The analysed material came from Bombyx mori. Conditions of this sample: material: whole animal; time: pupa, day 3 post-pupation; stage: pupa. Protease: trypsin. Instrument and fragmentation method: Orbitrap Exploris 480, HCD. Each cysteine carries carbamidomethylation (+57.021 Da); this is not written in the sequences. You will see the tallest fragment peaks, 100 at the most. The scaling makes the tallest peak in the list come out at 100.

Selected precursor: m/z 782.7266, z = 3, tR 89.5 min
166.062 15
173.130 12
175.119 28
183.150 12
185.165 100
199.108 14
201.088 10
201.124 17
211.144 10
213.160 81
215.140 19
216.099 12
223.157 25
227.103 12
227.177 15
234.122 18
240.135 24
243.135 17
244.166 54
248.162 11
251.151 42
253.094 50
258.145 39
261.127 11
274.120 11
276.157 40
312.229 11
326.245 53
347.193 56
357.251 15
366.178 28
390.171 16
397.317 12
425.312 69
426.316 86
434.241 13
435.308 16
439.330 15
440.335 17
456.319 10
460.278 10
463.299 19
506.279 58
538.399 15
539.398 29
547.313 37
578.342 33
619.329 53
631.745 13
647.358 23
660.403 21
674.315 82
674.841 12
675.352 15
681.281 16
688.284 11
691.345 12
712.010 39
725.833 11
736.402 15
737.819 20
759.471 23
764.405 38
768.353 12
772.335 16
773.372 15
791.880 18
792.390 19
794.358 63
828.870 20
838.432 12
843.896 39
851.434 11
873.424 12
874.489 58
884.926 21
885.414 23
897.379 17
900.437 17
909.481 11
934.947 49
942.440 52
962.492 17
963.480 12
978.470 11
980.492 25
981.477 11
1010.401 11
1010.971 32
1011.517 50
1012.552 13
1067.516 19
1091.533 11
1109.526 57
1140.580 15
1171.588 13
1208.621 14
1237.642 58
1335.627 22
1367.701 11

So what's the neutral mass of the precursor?
Computed: 2345.158 Da. Method: (m/z − 1.00728) × 3.

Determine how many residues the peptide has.
Length: 20 residues.

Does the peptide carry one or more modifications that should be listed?
None to report.

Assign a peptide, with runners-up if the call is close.
LVLHDWSEEPEHDVLSIAEK
Conf.: very strong

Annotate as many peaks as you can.
y2 (276.16); y3 (347.19); y4 (460.28); y5 (547.31); y6 (660.40); y7 (759.47); y8 (874.49); y9++ (506.28); y10 (1140.58); y11 (1237.64); y11++ (619.33); y14++ (791.88); y15++ (884.93); y16++ (942.44); y17++ (1010.97); y17+++ (674.32); y18++ (1067.52); y18+++ (712.01); b2 (213.16); b3 (326.25); b4 (463.30); b6 (764.41); b7 (851.43); b8 (980.49); b9 (1109.53); b11 (1335.63); b13++ (794.36); b14++ (843.90); b15++ (900.44); y2-H2O (258.15); y12-H2O++ (674.84); b8-H2O (962.49); b9-H2O (1091.53); b16-H2O++ (934.95); a2 (185.17); a4 (435.31); LS-CO internal (173.13); EP-CO internal (199.11); AE internal (201.09); LS internal (201.12); LH-CO internal (223.16); EP internal (227.10); LH internal (251.15); HD internal (253.09); WS internal (274.12); LHD internal (366.18); PEHDVL internal (691.35)